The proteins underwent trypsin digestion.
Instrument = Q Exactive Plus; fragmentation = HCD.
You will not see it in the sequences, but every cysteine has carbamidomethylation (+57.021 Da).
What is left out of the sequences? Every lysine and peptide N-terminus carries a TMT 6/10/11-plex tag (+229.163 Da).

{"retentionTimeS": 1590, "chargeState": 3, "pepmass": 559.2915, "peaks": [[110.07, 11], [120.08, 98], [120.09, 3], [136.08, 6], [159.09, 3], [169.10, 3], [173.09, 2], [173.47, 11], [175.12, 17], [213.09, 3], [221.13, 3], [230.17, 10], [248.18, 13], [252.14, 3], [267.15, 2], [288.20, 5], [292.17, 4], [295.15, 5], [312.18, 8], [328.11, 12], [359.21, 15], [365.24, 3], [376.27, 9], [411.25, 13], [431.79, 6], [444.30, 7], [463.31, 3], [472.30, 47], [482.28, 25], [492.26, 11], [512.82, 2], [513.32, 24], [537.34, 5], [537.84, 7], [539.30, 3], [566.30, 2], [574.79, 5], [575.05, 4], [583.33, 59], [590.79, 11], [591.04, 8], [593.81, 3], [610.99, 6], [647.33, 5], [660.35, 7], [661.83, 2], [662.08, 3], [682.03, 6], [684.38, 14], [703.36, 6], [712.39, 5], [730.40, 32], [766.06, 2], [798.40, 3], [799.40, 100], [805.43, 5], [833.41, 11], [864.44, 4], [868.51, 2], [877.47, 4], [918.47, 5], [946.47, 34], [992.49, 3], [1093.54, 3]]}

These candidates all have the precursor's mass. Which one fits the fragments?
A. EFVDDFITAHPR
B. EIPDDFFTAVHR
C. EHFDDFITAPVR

Answer: B, EIPDDFFTAVHR. Matching b and y ions: 2 for A, 15 for B and 3 for C.

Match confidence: firm, 99%
Peak annotations:
m/z 110.07: imm H
m/z 120.08: imm F
m/z 173.09: internal TA
m/z 175.12: y1+
m/z 213.09: internal PD
m/z 230.17: intact tag
m/z 292.17: y5++
m/z 295.15: y2-NH3+
m/z 312.18: y2+
m/z 328.11: internal PDD
m/z 359.21: b1+
m/z 411.25: y3+
m/z 444.30: a2+
m/z 472.30: b2+
m/z 482.28: y4+
m/z 566.30: y5-NH3+
m/z 583.33: y5+
m/z 684.38: b4+
m/z 712.39: y6-H2O+
m/z 730.40: y6+
m/z 799.40: b5+
m/z 877.47: y7+
m/z 918.47: a6+
m/z 946.47: b6+
m/z 992.49: y8+
m/z 1093.54: b7+